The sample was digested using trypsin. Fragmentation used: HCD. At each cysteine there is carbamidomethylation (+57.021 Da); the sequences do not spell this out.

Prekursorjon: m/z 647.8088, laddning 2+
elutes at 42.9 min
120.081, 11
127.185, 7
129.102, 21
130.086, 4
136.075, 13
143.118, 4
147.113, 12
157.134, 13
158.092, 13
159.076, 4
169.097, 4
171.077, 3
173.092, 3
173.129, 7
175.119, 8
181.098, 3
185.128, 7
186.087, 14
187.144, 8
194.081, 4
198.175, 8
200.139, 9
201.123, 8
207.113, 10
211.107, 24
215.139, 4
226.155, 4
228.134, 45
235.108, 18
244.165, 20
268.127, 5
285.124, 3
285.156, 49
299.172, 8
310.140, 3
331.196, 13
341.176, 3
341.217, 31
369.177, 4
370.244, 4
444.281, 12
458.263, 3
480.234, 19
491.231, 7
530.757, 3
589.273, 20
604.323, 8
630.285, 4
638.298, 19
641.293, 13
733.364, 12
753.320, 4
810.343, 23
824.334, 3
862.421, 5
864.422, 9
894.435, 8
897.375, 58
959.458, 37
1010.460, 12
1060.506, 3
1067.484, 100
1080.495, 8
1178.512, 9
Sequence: VQGLSGDFCSPK
Posterior probability: 99%
Chemical formula: C55H87N15O19S; Calculated monoisotopic mass: 1293.6023 Da; Backbone bonds with an ion: 10 of 11
Marked peaks:
| m/z | ion |
|---|---|
| 120.081 | Imm-F |
| 129.102 | y1-H2O |
| 130.086 | y1-NH3 |
| 147.113 | y1 |
| 158.092 | internal QG-CO |
| 173.129 | internal LS-CO |
| 186.087 | internal QG |
| 200.139 | a2 |
| 201.123 | internal LS |
| 211.107 | b2-NH3 |
| 226.155 | y2-H2O |
| 228.134 | b2 |
| 244.165 | y2 |
| 268.127 | b3-NH3 |
| 285.156 | b3 |
| 299.172 | internal QGL |
| 331.196 | y3 |
| 491.231 | y4 |
| 589.273 | y11-H2O^2+ |
| 638.298 | y5 |
| 753.320 | y6 |
| 810.343 | y7 |
| 897.375 | y8 |
| 1010.460 | y9 |
| 1067.484 | y10 |
| 1178.512 | y11-NH3 |